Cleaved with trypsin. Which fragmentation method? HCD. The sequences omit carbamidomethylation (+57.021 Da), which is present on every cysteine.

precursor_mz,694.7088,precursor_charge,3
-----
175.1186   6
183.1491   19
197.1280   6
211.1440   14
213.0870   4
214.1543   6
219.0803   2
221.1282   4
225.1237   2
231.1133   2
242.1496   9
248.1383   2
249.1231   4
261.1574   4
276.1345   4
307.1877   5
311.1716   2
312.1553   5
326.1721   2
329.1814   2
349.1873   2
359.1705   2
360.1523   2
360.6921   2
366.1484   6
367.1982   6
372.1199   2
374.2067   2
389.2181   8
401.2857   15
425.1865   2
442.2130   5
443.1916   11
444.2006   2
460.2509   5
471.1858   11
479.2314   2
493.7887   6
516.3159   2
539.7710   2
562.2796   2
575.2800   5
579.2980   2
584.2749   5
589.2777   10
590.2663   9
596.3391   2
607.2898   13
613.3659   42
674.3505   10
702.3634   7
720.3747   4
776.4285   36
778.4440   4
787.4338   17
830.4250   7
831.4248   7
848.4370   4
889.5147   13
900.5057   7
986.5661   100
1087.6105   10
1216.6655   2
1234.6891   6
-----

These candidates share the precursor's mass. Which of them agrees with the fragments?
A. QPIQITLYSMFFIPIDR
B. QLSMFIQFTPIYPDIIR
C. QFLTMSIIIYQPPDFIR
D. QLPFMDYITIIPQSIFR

B

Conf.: very high
Marked peaks:
- y1+, 175.1186
- int. PI-CO, 183.1491
- int. PI, 211.1440
- int. PD, 213.0870
- a2+, 214.1543
- int. SM, 219.0803
- int. FT-CO, 221.1282
- b2-NH3+, 225.1237
- int. FT-H2O, 231.1133
- b2+, 242.1496
- int. QF-CO, 248.1383
- int. FT, 249.1231
- int. FI, 261.1574
- int. QF, 276.1345
- y5++, 307.1877
- b3-H2O+, 311.1716
- b3-NH3+, 312.1553
- int. PDI, 326.1721
- b3+, 329.1814
- int. SMF, 366.1484
- int. PIY, 374.2067
- int. FIQ, 389.2181
- y3+, 401.2857
- b4-H2O+, 442.2130
- b4-NH3+, 443.1916
- int. LSMF, 479.2314
- y8++, 493.7887
- y4+, 516.3159
- a5+, 579.2980
- b5-H2O+, 589.2777
- b5-NH3+, 590.2663
- y5-NH3+, 596.3391
- b5+, 607.2898
- y5+, 613.3659
- b6-H2O+, 702.3634
- b6+, 720.3747
- y6+, 776.4285
- b7-H2O+, 830.4250
- b7-H2O+ iso1, 831.4248
- b7+, 848.4370
- y7+, 889.5147
- y8+, 986.5661
- y9+, 1087.6105
- y10-H2O+, 1216.6655
- y10+, 1234.6891